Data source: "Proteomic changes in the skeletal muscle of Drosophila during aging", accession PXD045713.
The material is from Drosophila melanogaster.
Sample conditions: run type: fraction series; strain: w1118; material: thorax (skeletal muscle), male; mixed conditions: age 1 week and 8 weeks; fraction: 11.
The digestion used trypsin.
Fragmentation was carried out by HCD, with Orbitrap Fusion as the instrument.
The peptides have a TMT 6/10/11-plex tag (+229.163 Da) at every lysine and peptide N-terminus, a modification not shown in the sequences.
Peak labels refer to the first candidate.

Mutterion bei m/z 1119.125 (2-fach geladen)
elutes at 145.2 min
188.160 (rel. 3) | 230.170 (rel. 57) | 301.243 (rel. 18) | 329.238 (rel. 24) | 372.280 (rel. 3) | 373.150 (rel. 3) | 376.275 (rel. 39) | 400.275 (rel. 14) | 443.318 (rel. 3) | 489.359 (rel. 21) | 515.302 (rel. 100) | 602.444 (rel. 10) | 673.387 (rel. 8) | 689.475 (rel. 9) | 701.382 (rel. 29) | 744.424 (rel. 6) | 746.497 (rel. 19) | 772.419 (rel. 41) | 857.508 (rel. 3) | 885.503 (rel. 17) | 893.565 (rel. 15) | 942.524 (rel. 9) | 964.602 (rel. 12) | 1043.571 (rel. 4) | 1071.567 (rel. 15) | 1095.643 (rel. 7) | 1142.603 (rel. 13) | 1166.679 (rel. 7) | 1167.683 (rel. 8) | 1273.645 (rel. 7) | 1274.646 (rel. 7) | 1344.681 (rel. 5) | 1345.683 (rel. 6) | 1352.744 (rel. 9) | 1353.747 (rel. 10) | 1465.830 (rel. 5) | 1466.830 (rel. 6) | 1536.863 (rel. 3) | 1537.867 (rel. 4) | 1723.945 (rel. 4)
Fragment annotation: 376.275 y1+; 489.359 y2+; 602.444 y3+; 689.475 y4+; 746.497 y5+; 893.565 y6+; 964.602 y7+; 1095.643 y8+; 1166.679 y9+; 1352.744 y11+; 1465.830 y12+; 1536.863 y13+; 329.238 b1+; 400.275 b2+; 515.302 b3+; 701.382 b4+; 772.419 b5+; 885.503 b6+; 942.524 b7+; 1071.567 b8+; 1142.603 b9+; 1273.645 b10+; 1344.681 b11+; 301.243 a1+; 372.280 a2+; 673.387 a4+; 744.424 a5+; 857.508 a6+; 1043.571 a8+; 373.150 internal ADW; 230.170 intact tag; 1167.683 y9+ 13C; 1274.646 b10+ 13C; 1345.683 b11+ 13C; 1353.747 y11+ 13C; 1466.830 y12+ 13C; 1537.867 y13+ 13C
Suggested sequence: VADWALGEAMAFGSLLK 99%
Elemental formula: C98[13C]8H167N21[15N]2O27S
Backbone bonds with an ion: 16 of 16
Residues the ladder does not order: none